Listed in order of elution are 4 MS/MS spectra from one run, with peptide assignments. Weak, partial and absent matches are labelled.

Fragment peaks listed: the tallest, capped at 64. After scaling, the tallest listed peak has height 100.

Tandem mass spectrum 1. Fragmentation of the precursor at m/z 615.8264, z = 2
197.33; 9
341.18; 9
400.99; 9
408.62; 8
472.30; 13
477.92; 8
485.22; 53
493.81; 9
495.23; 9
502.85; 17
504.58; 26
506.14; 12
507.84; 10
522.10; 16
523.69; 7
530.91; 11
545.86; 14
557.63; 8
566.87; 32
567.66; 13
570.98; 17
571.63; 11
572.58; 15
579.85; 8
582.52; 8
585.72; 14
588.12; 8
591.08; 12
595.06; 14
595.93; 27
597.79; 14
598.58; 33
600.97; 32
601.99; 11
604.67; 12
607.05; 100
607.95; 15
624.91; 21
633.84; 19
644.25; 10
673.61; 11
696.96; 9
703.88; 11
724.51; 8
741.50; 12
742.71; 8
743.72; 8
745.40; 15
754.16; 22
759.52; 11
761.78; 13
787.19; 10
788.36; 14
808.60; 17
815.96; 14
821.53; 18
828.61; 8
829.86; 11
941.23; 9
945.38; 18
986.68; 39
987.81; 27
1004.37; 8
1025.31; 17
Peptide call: IMGTSPLQIDR
How sure: weak
Next best: N[Deamidated]KMPSLSPIDK [very weak]
The fragments do not clearly separate these candidates.
Fragment annotation under the best match:
644.25  y5
741.50  y6
986.68  y9
493.81  y9²⁺
472.30  b5-H2O
828.61  y7 or b8
607.05  precursor-H2O²⁺
987.81  y9 iso1

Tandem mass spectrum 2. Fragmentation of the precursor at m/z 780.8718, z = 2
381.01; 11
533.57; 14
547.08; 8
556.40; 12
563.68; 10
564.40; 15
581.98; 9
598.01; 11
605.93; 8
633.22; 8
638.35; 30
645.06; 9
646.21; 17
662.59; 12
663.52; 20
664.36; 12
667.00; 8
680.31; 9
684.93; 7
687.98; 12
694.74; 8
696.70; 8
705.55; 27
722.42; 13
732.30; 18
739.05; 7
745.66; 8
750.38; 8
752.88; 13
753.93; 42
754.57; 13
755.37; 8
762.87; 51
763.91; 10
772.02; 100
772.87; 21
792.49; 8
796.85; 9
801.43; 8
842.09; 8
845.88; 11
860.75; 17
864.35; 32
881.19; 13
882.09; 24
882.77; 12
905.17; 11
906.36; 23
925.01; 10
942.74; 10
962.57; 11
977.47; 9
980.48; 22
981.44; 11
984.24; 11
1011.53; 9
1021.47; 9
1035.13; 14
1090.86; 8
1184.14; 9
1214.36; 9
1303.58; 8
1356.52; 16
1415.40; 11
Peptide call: QMSSFVQN[Deamidated]GSTFVK
How sure: weak
Next best: QMSSFVQ[Deamidated]NGSTFVK [very weak]
The doubt is over which residue is modified.
Fragment annotation under the best match:
638.35  y6
881.19  y8
1214.36  y11
680.31  b6
864.35  y8-NH3
906.36  b8-NH3
962.57  y9-H2O or b9-H2O
980.48  y9 or b9
772.02  precursor-H2O²⁺

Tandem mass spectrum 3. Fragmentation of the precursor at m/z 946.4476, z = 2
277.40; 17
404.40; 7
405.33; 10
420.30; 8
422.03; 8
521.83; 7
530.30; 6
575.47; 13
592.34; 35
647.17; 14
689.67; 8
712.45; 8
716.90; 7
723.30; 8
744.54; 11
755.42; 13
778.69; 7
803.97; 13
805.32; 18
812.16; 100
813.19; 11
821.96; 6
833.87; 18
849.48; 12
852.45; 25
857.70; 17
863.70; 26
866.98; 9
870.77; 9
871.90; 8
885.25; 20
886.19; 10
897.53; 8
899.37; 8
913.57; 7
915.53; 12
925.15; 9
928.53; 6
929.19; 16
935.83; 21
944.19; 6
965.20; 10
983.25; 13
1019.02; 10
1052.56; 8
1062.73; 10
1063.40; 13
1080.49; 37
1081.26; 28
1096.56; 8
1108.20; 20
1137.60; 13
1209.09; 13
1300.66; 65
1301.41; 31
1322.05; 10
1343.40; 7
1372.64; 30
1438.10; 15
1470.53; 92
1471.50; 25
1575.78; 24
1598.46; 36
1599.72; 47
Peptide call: IFSGPSSEQFGYAVQQF
How sure: strong
Matched intensity: 41%; Cleavages seen: 7 of 16; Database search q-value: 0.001; Protein's organism: Homo sapiens
Fragment annotation:
422.03  y3
592.34  y5
755.42  y6
812.16  y7
405.33  b4
805.32  b8
1080.49  b10
1137.60  b11
1300.66  b12
1470.53  b14
1598.46  b15
1063.40  b10-NH3
813.19  y7 iso1
1471.50  b14 iso1

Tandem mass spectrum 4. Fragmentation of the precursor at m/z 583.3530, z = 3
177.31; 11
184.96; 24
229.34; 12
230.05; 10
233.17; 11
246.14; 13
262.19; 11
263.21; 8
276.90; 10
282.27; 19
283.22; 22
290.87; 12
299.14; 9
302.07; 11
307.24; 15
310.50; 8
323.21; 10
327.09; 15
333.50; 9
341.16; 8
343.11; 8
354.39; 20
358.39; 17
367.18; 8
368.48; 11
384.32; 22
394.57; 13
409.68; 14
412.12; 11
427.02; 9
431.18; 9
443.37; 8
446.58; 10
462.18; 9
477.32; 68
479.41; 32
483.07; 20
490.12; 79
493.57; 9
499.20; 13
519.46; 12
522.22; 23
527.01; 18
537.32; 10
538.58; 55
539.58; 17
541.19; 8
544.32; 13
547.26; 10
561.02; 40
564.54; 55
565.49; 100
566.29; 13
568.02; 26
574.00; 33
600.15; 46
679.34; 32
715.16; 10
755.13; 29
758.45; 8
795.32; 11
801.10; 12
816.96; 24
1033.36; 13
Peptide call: no confident match

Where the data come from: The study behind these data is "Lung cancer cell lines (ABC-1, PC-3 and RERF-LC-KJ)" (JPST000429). The specimen is from Homo sapiens. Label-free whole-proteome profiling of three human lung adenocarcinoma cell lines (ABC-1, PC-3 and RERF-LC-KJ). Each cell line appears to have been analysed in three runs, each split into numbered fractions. Experimental condition: strain: RERF-LC-KJ; material: cells; health: lung adenocarcinoma. Peptides were produced with trypsin as the protease. Acquisition details: instrument LTQ Orbitrap, fragmentation CID. The fragment scans are low resolution (about ±0.5 m/z).